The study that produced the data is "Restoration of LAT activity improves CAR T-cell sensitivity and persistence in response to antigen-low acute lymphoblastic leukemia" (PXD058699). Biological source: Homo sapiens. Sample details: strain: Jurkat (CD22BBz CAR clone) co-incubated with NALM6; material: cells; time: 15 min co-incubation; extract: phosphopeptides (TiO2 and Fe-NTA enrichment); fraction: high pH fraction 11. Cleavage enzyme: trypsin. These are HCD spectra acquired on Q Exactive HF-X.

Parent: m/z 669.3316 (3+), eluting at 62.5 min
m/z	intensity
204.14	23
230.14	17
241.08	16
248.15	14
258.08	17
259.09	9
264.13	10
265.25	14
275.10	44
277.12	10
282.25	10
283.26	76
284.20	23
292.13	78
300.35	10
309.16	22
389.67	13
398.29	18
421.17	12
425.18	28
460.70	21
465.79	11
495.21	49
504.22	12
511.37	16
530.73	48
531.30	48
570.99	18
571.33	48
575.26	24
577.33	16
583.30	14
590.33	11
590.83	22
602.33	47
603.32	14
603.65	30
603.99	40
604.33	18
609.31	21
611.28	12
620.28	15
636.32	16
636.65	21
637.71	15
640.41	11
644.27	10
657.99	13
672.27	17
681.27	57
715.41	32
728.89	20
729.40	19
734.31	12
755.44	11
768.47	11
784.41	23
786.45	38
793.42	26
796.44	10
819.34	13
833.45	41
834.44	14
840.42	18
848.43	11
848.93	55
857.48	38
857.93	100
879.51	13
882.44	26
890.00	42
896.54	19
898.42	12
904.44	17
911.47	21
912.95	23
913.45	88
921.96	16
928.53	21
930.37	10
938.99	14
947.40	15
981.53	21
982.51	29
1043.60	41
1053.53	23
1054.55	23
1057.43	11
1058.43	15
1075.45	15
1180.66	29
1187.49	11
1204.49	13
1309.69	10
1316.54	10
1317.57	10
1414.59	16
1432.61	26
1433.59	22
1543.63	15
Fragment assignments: 602.33 -> y6+, 715.41 -> y7+, 786.45 -> y8+, 857.48 -> y9+, 928.53 -> y10+, 681.27 -> b7+, 389.67 -> b8++, 425.18 -> b9++, 460.70 -> b10++, 504.22 -> b11++, 575.26 -> b13++, 583.30 -> b7-H3PO4+, 495.21 -> b11-H2O++, 530.73 -> b12-H2O++
Peptide candidates:
1. RSGAS[Phospho]AAPAASAAAALAPSATR | 70%
2. RS[Phospho]GASAAPAASAAAALAPSATR | 20%
The fragments leave the site open.
Taxon: Homo sapiens | Measured neutral mass: 2004.973 Da